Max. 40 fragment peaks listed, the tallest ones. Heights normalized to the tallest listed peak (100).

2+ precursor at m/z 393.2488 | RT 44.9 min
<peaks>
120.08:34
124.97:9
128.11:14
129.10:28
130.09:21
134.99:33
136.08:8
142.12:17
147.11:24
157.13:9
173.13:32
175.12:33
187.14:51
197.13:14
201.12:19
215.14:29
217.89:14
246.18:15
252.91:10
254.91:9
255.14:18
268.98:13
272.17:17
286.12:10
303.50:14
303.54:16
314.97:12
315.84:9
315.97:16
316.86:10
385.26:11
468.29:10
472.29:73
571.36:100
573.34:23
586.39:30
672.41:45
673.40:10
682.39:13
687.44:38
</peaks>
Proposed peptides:
#1 LTVSLPR (prob. 50%)
#2 ITVSLPR (prob. 50%)
Peak assignments, taking the likeliest candidate:
m/z 571.36: y5
m/z 472.29: y4
m/z 187.14: a2
m/z 672.41: y6
m/z 175.12: y1
m/z 173.13: int(TV-CO)
m/z 215.14: b2
m/z 201.12: int(TV)
m/z 255.14: y2-NH3
m/z 272.17: y2
m/z 197.13: b2-H2O
m/z 385.26: y3

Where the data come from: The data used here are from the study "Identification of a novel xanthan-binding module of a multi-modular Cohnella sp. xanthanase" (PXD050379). The sample comes from Cohnella sp. Conditions of this sample: strain: 56 VKM B-36720; genome: JAZDQE000000000; material: culture supernatant (secretome); extract: in-gel tryptic digest. The proteins were cleaved with trypsin. Tandem mass spectra were obtained on Q Exactive HF by means of HCD fragmentation.